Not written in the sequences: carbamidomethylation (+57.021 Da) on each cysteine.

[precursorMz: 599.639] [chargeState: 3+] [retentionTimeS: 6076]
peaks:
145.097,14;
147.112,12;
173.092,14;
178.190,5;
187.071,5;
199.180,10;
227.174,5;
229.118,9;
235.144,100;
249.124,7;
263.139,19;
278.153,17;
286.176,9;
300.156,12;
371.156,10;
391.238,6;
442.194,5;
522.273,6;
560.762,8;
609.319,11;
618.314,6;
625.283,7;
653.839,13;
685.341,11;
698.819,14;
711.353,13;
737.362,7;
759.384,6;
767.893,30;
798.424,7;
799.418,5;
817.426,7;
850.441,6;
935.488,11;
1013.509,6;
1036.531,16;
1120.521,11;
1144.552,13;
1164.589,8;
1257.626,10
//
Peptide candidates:
1) YVLDAAQTHIYMLMK (99%)
Formula: C82H129N19O22S2 | Monoisotopic mass: 1795.9001 Da | Bond coverage: 14 of 14 | Protein match: Regulator of G-protein signaling 9 (RGS9, O75916) | Taxon: Homo sapiens | Neutral mass: 1795.895 Da
Peak annotations: 235.14 -> a(2)+, 767.89 -> y(13)++, 263.14 -> b(2)+, 278.15 -> y(2)+, 1036.53 -> y(8)+, 711.35 -> y(12)++, 653.84 -> y(11)++, 147.11 -> y(1)+, 300.16 -> int. LDA, 935.49 -> y(7)+, 609.32 -> y(10)-H2O++, 685.34 -> y(5)+, 1257.63 -> b(11)-H2O+, 229.12 -> int. LD, 1164.59 -> y(9)+, 817.43 -> y(14)++, 798.42 -> y(6)+, 391.24 -> y(3)+, 759.38 -> y(13)-NH3++, 522.27 -> y(4)+, 618.31 -> y(10)++, 187.07 -> int. DA

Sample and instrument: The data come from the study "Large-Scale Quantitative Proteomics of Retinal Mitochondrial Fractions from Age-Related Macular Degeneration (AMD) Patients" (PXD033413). The analysed material came from Homo sapiens. Experimental condition: material: retinal pigment epithelium, organelle-enriched fraction; clinical group: early AMD (Minnesota Grading System stage 2). Digestion was done with trypsin. Note that the instrument was Orbitrap Fusion Lumos.